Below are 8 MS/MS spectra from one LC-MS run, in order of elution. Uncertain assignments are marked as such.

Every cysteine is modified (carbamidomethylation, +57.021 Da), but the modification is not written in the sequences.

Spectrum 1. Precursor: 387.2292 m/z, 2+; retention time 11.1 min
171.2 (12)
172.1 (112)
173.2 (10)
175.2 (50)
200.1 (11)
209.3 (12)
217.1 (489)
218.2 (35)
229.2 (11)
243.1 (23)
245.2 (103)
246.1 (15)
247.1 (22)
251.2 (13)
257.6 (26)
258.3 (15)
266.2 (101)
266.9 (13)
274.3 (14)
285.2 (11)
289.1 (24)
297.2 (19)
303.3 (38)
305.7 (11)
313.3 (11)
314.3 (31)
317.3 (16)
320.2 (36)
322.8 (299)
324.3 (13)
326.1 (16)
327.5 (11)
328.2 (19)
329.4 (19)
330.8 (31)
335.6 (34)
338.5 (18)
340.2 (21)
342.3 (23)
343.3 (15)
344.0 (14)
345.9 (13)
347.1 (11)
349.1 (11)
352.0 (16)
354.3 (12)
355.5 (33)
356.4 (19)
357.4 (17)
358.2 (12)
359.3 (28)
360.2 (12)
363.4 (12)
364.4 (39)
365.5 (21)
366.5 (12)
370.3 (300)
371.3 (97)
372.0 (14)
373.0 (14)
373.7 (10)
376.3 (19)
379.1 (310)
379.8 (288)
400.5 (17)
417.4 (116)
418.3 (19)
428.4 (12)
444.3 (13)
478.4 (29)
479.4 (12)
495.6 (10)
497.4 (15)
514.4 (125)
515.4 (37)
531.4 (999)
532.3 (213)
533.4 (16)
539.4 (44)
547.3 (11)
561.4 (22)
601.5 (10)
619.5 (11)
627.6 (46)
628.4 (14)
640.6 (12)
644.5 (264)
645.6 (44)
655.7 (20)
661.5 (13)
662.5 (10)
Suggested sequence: unassigned

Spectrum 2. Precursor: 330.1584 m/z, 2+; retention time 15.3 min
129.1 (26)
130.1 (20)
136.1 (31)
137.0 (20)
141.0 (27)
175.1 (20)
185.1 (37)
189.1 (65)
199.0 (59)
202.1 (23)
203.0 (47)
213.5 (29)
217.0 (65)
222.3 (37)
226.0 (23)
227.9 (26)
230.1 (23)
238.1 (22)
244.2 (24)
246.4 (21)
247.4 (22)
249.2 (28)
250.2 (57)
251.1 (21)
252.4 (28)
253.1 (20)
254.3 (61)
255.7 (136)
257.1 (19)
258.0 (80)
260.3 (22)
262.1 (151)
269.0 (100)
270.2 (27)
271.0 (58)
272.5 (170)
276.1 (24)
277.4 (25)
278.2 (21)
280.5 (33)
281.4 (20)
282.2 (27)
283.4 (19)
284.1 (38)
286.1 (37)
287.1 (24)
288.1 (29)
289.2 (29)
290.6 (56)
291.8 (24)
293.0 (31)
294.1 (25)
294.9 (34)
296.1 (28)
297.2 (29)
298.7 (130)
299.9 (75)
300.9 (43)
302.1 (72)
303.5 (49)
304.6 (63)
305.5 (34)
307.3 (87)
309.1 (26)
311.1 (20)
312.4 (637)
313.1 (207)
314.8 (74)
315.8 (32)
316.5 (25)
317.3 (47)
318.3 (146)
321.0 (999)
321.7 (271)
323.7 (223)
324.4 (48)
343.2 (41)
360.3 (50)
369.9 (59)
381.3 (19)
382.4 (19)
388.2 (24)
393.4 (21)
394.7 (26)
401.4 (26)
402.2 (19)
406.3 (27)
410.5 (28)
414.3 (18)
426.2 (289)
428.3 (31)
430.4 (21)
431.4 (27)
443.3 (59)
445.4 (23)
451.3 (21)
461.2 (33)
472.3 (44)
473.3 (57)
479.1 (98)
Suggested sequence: no confident match

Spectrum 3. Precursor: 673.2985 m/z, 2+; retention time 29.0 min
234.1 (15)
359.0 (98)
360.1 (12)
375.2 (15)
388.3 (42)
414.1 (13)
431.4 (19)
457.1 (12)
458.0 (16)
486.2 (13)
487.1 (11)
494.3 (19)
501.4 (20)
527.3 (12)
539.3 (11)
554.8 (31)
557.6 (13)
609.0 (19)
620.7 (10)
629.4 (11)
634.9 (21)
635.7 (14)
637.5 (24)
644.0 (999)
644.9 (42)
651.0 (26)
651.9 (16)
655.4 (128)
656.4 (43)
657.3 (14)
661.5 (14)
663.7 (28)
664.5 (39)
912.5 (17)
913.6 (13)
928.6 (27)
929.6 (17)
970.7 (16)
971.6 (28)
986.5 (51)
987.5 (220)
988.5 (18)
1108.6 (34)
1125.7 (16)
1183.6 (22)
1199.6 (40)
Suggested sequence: no reliable match

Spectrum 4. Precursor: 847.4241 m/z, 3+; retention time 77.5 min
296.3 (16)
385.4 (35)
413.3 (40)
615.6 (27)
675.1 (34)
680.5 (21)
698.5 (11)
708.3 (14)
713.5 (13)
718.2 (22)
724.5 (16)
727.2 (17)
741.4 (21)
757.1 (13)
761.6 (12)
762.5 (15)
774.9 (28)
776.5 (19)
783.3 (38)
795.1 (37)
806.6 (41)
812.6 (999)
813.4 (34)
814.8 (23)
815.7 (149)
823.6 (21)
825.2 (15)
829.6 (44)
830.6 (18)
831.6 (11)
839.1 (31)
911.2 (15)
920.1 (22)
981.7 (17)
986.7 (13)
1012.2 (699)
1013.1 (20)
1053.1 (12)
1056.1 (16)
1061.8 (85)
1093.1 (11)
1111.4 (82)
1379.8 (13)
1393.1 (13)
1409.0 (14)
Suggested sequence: unknown

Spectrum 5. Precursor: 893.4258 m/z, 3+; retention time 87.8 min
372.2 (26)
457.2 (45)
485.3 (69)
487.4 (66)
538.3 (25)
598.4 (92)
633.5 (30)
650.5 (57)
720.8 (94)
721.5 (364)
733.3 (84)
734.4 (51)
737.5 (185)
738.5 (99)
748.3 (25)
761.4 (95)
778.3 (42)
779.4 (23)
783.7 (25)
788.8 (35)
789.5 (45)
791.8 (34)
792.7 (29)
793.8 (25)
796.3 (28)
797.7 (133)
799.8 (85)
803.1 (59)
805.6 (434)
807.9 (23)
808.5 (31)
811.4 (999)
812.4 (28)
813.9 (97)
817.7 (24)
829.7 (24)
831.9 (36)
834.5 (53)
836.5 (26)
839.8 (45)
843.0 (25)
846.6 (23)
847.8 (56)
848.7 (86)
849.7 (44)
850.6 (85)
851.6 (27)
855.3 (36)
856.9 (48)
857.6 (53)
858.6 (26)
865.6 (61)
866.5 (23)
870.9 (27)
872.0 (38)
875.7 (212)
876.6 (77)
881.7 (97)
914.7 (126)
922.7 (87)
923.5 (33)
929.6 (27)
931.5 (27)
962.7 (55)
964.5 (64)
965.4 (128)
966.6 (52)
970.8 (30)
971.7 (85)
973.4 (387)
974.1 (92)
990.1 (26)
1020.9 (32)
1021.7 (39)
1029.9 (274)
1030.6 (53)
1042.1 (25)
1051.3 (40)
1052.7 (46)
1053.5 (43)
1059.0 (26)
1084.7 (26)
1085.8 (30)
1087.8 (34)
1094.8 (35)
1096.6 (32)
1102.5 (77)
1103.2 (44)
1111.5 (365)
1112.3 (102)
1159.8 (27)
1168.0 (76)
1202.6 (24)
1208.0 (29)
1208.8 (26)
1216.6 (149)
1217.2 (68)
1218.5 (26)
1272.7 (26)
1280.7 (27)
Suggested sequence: unidentified

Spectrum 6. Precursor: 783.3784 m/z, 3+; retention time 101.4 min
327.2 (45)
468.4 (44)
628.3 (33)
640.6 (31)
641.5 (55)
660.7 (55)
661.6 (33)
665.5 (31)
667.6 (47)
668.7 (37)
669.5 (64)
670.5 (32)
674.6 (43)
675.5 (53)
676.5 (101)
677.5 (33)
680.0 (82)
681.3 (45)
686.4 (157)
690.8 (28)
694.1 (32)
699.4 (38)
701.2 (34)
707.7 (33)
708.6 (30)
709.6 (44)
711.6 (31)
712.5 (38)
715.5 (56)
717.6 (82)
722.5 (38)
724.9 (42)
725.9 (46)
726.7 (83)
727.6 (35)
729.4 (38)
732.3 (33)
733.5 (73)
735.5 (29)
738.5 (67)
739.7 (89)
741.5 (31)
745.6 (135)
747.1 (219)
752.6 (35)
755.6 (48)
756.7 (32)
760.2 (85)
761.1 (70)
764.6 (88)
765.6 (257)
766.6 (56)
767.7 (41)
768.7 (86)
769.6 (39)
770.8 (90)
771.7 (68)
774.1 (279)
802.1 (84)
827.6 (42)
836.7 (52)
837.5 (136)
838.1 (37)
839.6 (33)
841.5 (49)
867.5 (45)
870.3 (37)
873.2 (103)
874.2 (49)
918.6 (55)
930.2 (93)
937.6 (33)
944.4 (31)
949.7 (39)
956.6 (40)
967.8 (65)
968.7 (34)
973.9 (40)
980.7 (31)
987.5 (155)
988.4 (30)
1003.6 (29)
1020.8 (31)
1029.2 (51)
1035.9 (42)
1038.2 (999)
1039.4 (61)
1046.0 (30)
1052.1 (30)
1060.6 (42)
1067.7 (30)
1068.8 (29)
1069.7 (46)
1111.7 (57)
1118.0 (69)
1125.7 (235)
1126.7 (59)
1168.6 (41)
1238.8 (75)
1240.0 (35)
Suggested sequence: no reliable match

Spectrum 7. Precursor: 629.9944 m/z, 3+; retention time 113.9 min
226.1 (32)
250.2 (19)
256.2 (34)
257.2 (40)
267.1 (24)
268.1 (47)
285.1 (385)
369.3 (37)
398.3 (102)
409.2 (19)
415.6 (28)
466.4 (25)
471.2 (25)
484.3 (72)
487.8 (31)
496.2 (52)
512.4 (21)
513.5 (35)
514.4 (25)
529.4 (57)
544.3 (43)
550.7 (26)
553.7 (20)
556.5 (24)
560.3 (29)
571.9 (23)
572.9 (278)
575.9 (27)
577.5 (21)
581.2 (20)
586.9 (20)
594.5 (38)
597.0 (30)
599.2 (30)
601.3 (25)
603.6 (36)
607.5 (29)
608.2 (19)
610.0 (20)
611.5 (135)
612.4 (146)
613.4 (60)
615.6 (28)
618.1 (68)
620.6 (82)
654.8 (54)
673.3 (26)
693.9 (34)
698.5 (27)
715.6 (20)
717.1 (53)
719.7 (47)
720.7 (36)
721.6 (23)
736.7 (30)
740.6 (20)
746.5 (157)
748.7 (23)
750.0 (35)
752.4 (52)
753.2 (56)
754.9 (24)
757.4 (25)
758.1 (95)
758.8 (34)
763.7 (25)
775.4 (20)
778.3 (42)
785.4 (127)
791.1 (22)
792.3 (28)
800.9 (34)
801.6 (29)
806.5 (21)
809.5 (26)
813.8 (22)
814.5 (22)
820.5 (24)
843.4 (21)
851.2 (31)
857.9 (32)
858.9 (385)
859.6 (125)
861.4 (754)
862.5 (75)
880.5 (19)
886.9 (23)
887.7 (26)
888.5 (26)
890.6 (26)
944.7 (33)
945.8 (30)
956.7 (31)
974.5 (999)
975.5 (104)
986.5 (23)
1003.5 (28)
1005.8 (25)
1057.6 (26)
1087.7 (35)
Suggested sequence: unidentified

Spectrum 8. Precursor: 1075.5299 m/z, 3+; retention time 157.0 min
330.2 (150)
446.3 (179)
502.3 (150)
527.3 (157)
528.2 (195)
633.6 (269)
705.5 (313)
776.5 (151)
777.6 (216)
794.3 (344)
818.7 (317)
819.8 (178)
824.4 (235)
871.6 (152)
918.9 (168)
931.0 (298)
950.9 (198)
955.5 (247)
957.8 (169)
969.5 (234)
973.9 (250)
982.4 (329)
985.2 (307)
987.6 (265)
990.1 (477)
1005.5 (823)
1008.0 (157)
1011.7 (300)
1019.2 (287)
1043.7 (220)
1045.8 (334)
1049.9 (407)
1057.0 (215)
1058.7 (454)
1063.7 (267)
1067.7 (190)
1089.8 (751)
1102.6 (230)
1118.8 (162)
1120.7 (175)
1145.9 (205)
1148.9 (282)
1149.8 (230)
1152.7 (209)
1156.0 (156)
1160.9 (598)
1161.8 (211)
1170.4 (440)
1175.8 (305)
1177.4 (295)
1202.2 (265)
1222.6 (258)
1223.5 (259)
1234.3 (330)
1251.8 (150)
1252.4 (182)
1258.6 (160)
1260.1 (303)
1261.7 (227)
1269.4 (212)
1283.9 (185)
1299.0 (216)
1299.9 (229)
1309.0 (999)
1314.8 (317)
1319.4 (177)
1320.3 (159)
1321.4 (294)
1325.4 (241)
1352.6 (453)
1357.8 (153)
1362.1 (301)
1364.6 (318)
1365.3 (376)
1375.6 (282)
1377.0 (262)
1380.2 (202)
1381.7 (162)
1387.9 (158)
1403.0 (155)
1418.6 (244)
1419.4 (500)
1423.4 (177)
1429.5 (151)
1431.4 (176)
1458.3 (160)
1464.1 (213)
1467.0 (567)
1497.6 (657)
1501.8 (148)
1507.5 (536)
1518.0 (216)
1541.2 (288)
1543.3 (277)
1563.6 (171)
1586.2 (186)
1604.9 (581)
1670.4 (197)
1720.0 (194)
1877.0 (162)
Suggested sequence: unidentified

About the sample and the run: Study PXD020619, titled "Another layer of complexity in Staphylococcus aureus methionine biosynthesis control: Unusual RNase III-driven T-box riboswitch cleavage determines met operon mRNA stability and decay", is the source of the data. Material from Staphylococcus aureus subsp. aureus str. Newman was analysed. Digestion of the proteins employed trypsin. The spectra were recorded with CID fragmentation. Fragments were measured at unit resolution, so match them within 0.5 m/z.